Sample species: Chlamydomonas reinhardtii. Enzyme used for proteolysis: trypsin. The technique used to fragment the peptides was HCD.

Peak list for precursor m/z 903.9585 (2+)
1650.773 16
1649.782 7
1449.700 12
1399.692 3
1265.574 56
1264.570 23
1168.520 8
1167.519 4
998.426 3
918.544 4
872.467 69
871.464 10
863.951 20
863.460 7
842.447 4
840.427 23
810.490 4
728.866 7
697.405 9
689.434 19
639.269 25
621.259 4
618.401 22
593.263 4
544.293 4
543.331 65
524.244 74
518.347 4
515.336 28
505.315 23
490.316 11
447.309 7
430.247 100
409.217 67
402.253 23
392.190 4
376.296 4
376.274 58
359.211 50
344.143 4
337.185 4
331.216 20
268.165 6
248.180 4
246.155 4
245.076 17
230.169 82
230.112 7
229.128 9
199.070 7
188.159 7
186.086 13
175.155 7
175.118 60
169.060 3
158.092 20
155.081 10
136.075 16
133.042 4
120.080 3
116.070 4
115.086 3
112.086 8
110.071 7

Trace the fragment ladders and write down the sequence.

The neutral mass calculated from the precursor m/z 903.9585 and charge 2+ is 1805.902 Da.

y ladder from the C-terminus, baseline water + proton = 19.018:
y1 175.118: +156.100 = R
y2 246.155: +71.037 = A
y3 409.217: +163.062 = Y
y4 524.244: +115.027 = D
y5 639.269: +115.025 = D
y? 1167.519: +528.250 = an unread stretch
y? 1264.570: +97.051 = P
How far from the last y ion to MH+? 542.34 = an unread stretch

b series, read from the N-terminus, starting from a proton (1.007):
b1 359.211: +358.204 = E with the terminal +229.16
b2 430.247: +71.036 = A
b3 543.331: +113.084 = L/I
b5 697.405: +154.074 = a gap consistent with G + P
b6 810.490: +113.085 = L/I

The complement of y 1167.519 lies 57.01 from b 697.405: G
The complement of y 639.269 lies 358.16 from b 810.490: an unread stretch

The steps fix [TMT6plex]-EALPGL{358.16}DDYAR, where a mass stands for residues that they leave open. I and L are not distinguished.

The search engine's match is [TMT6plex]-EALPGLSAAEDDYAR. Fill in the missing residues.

358.16 Da is SAAE, whose residues add up to 358.149.
Peptide mass: 1805.900 Da (calculated).

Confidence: 99%
Peak labels:
| m/z | ion |
|---|---|
| 175.118 | y1 |
| 246.155 | y2 |
| 409.217 | y3 |
| 524.244 | y4 |
| 639.269 | y5 |
| 1167.519 | y11 |
| 1264.570 | y12 |
| 359.211 | b1 |
| 430.247 | b2 |
| 543.331 | b3 |
| 697.405 | b5 |
| 810.490 | b6 |
| 158.092 | y1-NH3 |
| 229.128 | y2-NH3 |
| 392.190 | y3-NH3 |
| 621.259 | y5-H2O |
| 331.216 | a1 |
| 402.253 | a2 |
| 515.336 | a3 |
| 155.081 | PG internal |
| 230.112 | SAA internal |
| 245.076 | ED internal |
| 268.165 | LPG internal |
| 112.086 | imm. R-NH3 |
| 136.075 | imm. Y |
| 230.169 | whole tag |